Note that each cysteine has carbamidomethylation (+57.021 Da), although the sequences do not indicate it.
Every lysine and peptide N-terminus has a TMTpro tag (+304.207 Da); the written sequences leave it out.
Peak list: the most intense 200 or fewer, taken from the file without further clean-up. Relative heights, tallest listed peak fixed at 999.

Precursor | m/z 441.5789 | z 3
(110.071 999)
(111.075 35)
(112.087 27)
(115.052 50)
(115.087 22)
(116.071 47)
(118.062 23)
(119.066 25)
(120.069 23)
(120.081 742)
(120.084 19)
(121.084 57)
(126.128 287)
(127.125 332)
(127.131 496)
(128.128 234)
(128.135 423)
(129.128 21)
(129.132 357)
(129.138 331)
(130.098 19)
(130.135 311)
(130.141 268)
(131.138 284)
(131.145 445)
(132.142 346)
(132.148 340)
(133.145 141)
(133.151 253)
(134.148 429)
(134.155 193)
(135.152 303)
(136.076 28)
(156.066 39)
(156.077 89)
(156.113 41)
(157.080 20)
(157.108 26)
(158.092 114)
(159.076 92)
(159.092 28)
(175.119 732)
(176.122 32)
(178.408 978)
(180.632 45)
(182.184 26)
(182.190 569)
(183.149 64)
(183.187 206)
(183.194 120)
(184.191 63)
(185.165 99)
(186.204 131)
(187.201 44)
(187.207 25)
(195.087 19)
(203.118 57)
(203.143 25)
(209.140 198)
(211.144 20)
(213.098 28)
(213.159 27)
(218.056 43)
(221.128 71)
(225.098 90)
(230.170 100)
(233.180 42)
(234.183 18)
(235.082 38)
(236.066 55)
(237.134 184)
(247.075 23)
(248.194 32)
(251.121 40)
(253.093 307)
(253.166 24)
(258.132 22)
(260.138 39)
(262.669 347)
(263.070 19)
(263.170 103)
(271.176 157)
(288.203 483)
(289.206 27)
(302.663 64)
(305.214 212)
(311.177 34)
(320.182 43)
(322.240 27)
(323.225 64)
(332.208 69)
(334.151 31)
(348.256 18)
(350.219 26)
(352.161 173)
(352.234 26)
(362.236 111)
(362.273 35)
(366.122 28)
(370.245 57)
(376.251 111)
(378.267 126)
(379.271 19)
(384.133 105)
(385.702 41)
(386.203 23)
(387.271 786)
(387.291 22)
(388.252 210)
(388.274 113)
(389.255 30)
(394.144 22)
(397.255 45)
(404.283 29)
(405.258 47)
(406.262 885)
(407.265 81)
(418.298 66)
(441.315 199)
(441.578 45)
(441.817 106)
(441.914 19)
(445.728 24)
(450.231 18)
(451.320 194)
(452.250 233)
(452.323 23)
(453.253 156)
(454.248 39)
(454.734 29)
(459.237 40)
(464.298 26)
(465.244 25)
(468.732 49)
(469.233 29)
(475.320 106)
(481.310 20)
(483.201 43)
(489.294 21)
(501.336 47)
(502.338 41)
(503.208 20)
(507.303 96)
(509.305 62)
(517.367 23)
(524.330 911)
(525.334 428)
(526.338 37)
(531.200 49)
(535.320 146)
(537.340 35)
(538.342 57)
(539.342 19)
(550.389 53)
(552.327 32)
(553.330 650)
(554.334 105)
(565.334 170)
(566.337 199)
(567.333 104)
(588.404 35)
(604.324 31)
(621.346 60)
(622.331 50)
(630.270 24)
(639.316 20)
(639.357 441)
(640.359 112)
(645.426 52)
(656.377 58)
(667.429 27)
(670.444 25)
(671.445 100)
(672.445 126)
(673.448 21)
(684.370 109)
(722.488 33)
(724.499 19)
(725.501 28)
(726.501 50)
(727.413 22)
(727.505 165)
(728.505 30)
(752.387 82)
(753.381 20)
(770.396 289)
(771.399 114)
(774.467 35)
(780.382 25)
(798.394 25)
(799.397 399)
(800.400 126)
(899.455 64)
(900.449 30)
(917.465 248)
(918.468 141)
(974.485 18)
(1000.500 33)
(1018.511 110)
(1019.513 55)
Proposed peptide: TFMDHVLR (prob. 0.99)
Formula: C53[13C]7H96N14[15N]2O15S; Taxon: Homo sapiens; Neutral mass: 1321.715 Da; Order not shown by the fragments: none
Assignments: 110.071 = imm(H); 111.075 = imm(H) isotope; 112.087 = imm(R-NH3); 120.081 = imm(F); 121.084 = imm(F) isotope; 126.128 = tag reporter; 127.125 = tag reporter; 127.131 = tag reporter; 128.128 = tag reporter; 128.135 = tag reporter; 129.128 = tag reporter; 129.132 = tag reporter; 129.138 = tag reporter; 130.135 = tag reporter; 130.141 = tag reporter; 131.138 = tag reporter; 131.145 = tag reporter; 132.142 = tag reporter; 132.148 = tag reporter; 133.145 = tag reporter; 133.151 = tag reporter; 134.148 = tag reporter; 134.155 = tag reporter; 135.152 = tag reporter; 157.108 = y(1)-H2O+; 158.092 = y(1)-NH3+; 175.119 = y(1)+; 176.122 = y(1)+ isotope; 185.165 = int VL-CO; 209.140 = int HV-CO; 213.159 = int VL; 225.098 = int DH-CO; 237.134 = int HV; 247.075 = int MD; 253.093 = int DH; 262.669 = y(4)++; 263.170 = y(4)++ isotope; 271.176 = y(2)-NH3+; 288.203 = y(2)+; 289.206 = y(2)+ isotope; 305.214 = intact tag; 311.177 = y(5)-H2O++; 320.182 = y(5)++; 350.219 = int HVL; 352.161 = int DHV; 370.245 = y(3)-NH3+; 378.267 = a(1)+; 379.271 = a(1)+ isotope; 384.133 = int MDH; 385.702 = y(6)++; 386.203 = y(6)++ isotope; 387.271 = y(3)+; 388.274 = y(3)+ isotope; 394.144 = int FMD; 406.262 = b(1)+; 407.265 = b(1)+ isotope; 441.578 = precursor+++; 441.914 = precursor+++ isotope; 450.231 = y(7)-H2O++; 459.237 = y(7)++; 465.244 = int DHVL; 468.732 = b(5)++; 469.233 = b(5)++ isotope; 483.201 = int MDHV; 507.303 = y(4)-NH3+; 524.330 = y(4)+; 525.334 = y(4)+ isotope; 526.338 = y(4)+ 2nd isotope; 531.200 = int FMDH; 535.320 = b(2)-H2O+; 553.330 = b(2)+; 554.334 = b(2)+ isotope; 621.346 = y(5)-H2O+; 622.331 = y(5)-NH3+; 639.357 = y(5)+; 640.359 = y(5)+ isotope; 656.377 = a(3)+; 684.370 = b(3)+; 752.387 = y(6)-H2O+; 770.396 = y(6)+; 771.399 = a(4)+; 799.397 = b(4)+; 800.400 = b(4)+ isotope; 899.455 = y(7)-H2O+; 917.465 = y(7)+; 918.468 = y(7)+ isotope

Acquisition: This sample is of Homo sapiens origin. The digesting enzyme was trypsin. MS instrument: Orbitrap Fusion Lumos | fragmentation: HCD.